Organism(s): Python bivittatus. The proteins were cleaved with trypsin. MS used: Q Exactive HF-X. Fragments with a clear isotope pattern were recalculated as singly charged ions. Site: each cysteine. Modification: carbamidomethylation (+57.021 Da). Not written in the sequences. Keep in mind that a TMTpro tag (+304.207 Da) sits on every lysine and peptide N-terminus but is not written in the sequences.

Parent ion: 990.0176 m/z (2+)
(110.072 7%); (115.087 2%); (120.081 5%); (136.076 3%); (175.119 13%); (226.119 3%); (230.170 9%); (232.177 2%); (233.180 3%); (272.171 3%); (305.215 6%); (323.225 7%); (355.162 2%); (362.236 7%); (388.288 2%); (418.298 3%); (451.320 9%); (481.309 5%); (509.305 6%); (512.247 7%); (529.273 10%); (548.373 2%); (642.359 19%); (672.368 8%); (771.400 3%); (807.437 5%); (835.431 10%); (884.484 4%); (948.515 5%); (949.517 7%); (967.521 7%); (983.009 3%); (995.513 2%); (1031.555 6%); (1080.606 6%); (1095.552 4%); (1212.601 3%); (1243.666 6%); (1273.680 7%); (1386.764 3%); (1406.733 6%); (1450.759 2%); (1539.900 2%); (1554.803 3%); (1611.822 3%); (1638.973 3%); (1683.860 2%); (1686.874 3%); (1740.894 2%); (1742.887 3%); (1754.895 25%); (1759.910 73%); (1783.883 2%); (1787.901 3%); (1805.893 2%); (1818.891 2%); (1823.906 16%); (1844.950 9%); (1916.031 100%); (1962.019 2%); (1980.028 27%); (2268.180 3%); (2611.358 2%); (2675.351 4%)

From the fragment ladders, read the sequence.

The precursor appears at m/z 990.0176 with charge 2+; its neutral mass is 1978.021 Da.

y series | from C-terminus | start H2O + H+ (19.018):
y1 175.119: +156.101 = R
y? 529.273: +354.154 = a stretch that the mass alone does not identify
y? 642.359: +113.086 = L/I
y? 771.400: +129.041 = E
y? 884.484: +113.084 = L/I
Intact peptide (MH+) less the final y ion: 1094.54 = a stretch that the mass alone does not identify

Stepping through the b ions from the N-terminus, beginning from a proton (1.007):
b1 362.236: +361.229 = G with the terminal +304.21
b2 509.305: +147.069 = F
b3 672.368: +163.063 = Y
b4 835.431: +163.063 = Y
b5 948.515: +113.084 = L/I
b6 1095.552: +147.037 = M(+15.99)
b? 1450.759: +355.207 = a stretch that the mass alone does not identify

That gives GFYYLM[+15.9949]LEL(354.154 Da)R; these steps do not settle the rest. Mass does not tell L from I, so L stands for either.

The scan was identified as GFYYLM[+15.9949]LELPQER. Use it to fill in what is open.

PQE weighs 354.154, for the gap of 354.154.
Whole peptide: calculated 1978.019 Da, measured 1978.021.

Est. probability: 0.99
Fragment assignments:
| m/z | ion |
|---|---|
| 175.119 | y1 |
| 529.273 | y4 |
| 642.359 | y5 |
| 771.400 | y6 |
| 884.484 | y7 |
| 362.236 | b1 |
| 509.305 | b2 |
| 672.368 | b3 |
| 835.431 | b4 |
| 948.515 | b5 |
| 1095.552 | b6 |
| 1450.759 | b9 |
| 512.247 | y4-NH3 |
| 967.521 | y8-CH4SO |
| 1080.606 | y9-CH4SO |
| 1243.666 | y10-CH4SO |
| 1406.733 | y11-CH4SO |
| 1031.555 | b6-CH4SO |
| 1273.680 | b8-CH4SO |
| 1386.764 | b9-CH4SO |
| 1787.901 | b12-NH3 |
| 481.309 | a2 |
| 807.437 | a4 |
| 355.162 | internal PQE |
| 120.081 | immonium F |
| 136.076 | immonium Y |
| 305.215 | tag ion |